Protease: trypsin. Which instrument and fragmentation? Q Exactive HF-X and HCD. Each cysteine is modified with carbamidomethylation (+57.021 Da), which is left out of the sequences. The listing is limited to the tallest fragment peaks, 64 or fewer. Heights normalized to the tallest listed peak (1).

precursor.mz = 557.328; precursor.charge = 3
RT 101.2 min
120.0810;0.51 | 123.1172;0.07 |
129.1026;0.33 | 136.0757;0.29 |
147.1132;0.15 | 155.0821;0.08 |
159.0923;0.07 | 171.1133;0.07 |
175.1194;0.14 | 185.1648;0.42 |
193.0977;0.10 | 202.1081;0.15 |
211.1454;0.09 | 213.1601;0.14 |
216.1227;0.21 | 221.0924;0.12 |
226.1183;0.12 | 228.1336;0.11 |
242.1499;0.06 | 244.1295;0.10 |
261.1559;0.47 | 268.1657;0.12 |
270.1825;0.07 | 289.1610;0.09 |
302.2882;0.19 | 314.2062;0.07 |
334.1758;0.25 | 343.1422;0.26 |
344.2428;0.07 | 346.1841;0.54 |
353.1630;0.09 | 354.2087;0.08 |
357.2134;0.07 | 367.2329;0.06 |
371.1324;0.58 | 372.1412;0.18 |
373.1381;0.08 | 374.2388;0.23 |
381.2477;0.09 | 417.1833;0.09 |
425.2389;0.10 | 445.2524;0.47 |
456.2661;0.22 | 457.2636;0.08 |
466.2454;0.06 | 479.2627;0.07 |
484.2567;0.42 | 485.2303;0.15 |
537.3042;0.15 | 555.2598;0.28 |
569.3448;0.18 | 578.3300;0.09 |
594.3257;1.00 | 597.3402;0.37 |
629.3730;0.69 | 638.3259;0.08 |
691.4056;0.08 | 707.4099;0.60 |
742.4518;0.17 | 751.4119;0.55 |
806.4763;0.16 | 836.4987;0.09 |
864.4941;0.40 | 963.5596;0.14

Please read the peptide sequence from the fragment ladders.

The neutral mass is 1668.962 Da for the 3+ precursor at m/z 557.328.

Reading the y ions from the C-terminus, with water plus a proton (19.018) as the start:
y1 147.1132: +128.0954 = K
y2 261.1559: +114.0427 = N
y3 374.2388: +113.0829 = L/I
y4 537.3042: +163.0654 = Y
y5 594.3257: +57.0215 = G
y6 707.4099: +113.0842 = L/I
y7 806.4763: +99.0664 = V
Subtracting the last y ion from MH+: 863.49 = a gap, not read here

b ladder, starting at 1.007 for a proton, read from the N-terminus:
b2 211.1454: +210.1381 = maybe L/I + P; order not shown
b4 484.2567: +273.1113 = maybe C(+57.02) + L/I, or S + W; order not shown
b5 597.3402: +113.0835 = L/I
b7 751.4119: +154.0717 = maybe G + P; order not shown
b8 864.4941: +113.0822 = L/I
b9 963.5596: +99.0655 = V

Result: [210.1381][273.1113]L[154.0717]LVLGYLNK, incomplete where a mass is shown. Mass does not tell L from I, so L stands for either.

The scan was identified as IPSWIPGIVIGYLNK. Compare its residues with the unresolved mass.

210.1381 Da is IP, whose residues add up to 210.137.
273.1113 Da is SW, whose residues add up to 273.111.
154.0717 Da is PG, whose residues add up to 154.074.
The peptide's calculated mass is 1668.960 Da.

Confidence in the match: firm, 99%
Marked peaks:
y1-H2O	129.1026
imm Y	136.0757
y1	147.1132
int. PG	155.0821
imm W	159.0923
int. GI	171.1133
int. IV-CO	185.1648
int. GY-CO	193.0977
b2	211.1454
int. IV	213.1601
int. GY	221.0924
int. LN	228.1336
y2-NH3	244.1295
y2	261.1559
int. IPG	268.1657
a3	270.1825
int. IGY	334.1758
y6^2	354.2087
y3-NH3	357.2134
int. PGIV	367.2329
y3	374.2388
int. IPGI	381.2477
b4-H2O	466.2454
b4	484.2567
y4	537.3042
a5	569.3448
y5	594.3257
b5	597.3402
int. PSWIPG	638.3259
y6	707.4099
b7	751.4119
y7	806.4763
a8	836.4987
b8	864.4941
b9	963.5596